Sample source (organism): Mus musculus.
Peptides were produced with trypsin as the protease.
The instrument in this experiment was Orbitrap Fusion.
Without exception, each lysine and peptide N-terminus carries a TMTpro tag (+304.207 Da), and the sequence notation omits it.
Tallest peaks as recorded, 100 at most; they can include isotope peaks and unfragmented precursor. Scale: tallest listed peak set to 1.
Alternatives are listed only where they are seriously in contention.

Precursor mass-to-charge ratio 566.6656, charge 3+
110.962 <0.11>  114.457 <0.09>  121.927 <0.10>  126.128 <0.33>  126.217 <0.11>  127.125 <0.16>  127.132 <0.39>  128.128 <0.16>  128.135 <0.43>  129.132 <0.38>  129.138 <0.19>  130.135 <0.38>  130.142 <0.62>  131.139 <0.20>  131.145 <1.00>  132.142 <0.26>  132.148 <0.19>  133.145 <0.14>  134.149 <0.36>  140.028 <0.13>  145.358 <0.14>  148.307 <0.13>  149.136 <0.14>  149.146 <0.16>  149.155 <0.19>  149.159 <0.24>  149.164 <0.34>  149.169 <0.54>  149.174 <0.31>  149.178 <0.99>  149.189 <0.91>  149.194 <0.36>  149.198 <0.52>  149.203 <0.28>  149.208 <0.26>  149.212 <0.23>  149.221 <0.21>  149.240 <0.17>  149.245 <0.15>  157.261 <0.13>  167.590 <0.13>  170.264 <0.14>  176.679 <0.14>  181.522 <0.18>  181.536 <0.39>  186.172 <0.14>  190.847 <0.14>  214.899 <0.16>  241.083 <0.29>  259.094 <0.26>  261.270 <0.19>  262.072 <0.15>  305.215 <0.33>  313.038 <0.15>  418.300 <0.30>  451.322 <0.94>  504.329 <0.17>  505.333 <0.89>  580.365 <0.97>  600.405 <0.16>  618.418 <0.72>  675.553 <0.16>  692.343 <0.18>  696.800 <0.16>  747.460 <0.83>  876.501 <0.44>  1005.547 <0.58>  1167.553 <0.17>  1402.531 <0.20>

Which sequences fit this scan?
1) LSIEEELEK (0.99)

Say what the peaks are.
126.128 is tag reporter; 127.125 is tag reporter; 127.132 is tag reporter; 128.128 is tag reporter; 128.135 is tag reporter; 129.132 is tag reporter; 129.138 is tag reporter; 130.135 is tag reporter; 130.142 is tag reporter; 131.139 is tag reporter; 131.145 is tag reporter; 132.142 is tag reporter; 132.148 is tag reporter; 133.145 is tag reporter; 134.149 is tag reporter; 305.215 is cleaved tag; 418.300 is b1; 451.322 is y1; 505.333 is b2; 580.365 is y2; 600.405 is b3-H2O; 618.418 is b3; 747.460 is b4; 876.501 is b5; 1005.547 is b6

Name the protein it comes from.
BTB/POZ domain-containing protein KCTD16 (Kctd16, Q5DTY9), residues 388 to 396.

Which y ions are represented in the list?
y1 and y2.

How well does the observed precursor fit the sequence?
Using the theoretical m/z of 566.6654, one obtains an error of +0.3 ppm.

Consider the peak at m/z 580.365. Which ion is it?
m/z: 580.365 | Ion: y2 | Description: the last 2 residues (EK), charge 1+